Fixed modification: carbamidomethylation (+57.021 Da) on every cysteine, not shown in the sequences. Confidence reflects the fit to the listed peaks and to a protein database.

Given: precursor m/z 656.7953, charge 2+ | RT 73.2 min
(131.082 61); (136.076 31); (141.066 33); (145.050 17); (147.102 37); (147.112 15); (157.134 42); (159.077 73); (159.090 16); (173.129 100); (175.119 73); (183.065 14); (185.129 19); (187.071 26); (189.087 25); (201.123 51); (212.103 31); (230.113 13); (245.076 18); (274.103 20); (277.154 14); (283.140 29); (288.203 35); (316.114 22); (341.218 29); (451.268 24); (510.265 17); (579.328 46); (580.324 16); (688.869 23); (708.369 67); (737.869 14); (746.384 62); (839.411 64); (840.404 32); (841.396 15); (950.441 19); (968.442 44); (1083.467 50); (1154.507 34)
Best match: ASADEMEQYLR
Estimated probability: 99%
Modified residues: none
Molecular formula: C54H85N15O21S
Error: -0.4 ppm
Explained intensity: 58%
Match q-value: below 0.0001
Source protein: Deleted in lung and esophageal cancer protein 1 Ig-like domain-containing protein (CHLRE_06g296850v5, A0A2K3DQM4)
Position in protein: 64-74
Measured neutral mass: 1311.576 Da
Residues the ladder does not order: A1-S2
Interpreted peaks:
  175.119 y1
  288.203 y2
  451.268 y3
  579.328 y4
  708.369 y5
  839.411 y6
  968.442 y7
  1083.467 y8
  1154.507 y9
  159.077 b2
  230.113 b3
  950.441 y7-H2O
  141.066 b2-H2O
  212.103 b3-H2O
  131.082 a2
  187.071 internal AD
  245.076 internal DE
  274.103 internal SAD
  277.154 internal YL
  316.114 internal ADE
  136.076 Imm-Y

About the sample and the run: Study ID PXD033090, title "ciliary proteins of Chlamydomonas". This one is from Chlamydomonas reinhardtii. The sample: strain: 21gr (CC-1690, mt+); genotype: wild type; material: cilia. The digest was prepared with trypsin. Precursors were fragmented using HCD; instrument: Q Exactive HF.